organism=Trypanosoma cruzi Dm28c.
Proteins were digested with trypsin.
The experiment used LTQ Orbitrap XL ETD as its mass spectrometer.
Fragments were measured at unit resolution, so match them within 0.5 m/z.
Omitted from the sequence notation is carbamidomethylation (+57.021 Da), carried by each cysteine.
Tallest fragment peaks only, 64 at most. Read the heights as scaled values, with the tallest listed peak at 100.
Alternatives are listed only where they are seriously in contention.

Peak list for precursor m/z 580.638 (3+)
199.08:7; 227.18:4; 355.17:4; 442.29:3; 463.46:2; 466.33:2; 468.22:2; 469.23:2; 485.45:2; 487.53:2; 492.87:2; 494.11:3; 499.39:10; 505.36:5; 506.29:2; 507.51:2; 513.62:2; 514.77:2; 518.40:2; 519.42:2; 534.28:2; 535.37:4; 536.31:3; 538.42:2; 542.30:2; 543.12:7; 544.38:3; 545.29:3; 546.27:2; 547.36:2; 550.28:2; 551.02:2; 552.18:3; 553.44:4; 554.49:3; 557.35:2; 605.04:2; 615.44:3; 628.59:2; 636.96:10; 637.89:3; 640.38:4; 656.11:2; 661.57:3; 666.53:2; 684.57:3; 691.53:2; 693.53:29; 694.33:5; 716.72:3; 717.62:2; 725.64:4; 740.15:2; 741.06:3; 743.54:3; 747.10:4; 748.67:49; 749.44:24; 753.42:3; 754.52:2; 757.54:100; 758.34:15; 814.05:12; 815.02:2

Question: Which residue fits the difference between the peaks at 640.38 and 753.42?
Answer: Gap 113.04: leucine or isoleucine (L/I), residue mass 113.08.

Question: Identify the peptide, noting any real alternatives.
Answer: IIQLM[Oxidation]NEELNEHLK (0.99)

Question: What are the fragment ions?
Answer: b2+ 227.18, b3+ 355.17, y12-H2O+++ 499.39, b5+ 615.44, y10++ 636.96, y5+ 640.38, y11++ 693.53, y6+ 753.42, y6+ isotope 754.52, y12++ 757.54, y13++ 814.05

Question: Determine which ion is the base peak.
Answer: The peak at m/z 757.54 is the ion y12++, which here means the last 12 residues (QLMNEELNEHLK), charge 2+.

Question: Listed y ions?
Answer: y5, y6, y10, y11, y12 and y13.

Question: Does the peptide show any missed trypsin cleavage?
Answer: None present.

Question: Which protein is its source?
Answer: FLA1-binding protein (TCDM_03241, V5B409), residues 347 to 360.